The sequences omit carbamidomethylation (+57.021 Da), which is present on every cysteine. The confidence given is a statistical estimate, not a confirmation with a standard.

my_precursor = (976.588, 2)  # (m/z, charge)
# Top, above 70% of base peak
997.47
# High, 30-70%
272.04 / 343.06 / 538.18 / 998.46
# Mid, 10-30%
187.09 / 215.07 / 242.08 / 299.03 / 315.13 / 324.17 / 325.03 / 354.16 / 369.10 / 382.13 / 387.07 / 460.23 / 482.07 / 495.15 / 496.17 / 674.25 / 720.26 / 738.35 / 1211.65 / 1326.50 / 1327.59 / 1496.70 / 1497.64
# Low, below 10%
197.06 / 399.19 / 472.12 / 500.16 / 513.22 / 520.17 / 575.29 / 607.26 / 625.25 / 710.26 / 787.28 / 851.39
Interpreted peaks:
- y9, 997.47
- b4, 343.06
- b3, 272.04
- y9+i, 998.46
- y14, 1496.70
- y11, 1211.65
- y4, 460.23
- a2, 187.09
- b6-H2O, 495.15
- y2-H2O, 242.08
- b2, 215.07
- a4, 315.13
- y13²⁺, 720.26
- y6, 674.25
- y14+i, 1497.64
- b2-H2O, 197.06
- y5, 575.29
- y7, 787.28
- b6, 513.22
Potential peptides:
1. TLGAIGIDTIPLLVDSLLK (confidence 0.99)
Elemental formula: C90H158N20O27
Theoretical neutral mass: 1951.1605 Da
Share of listed intensity explained: 63%
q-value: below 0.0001
From protein: PBS lyase HEAT-like repeat (Tery_0995, Q117F1)
Protein positions: 55-73
Organism: Trichodesmium erythraeum
Observed mass: 1951.161 Da
Order not fixed by the main ion series: T1-L2, I7-D8, T9-I10, P11-L12, S16-K19

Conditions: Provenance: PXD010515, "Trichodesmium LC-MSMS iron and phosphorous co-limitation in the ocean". Sample source (organism): Trichodesmium erythraeum IMS101. Sample details: strain: IMS101. Digestion of the proteins employed trypsin. Acquisition instrument: Orbitrap Fusion. Expect fragment mass errors of up to 0.5 m/z.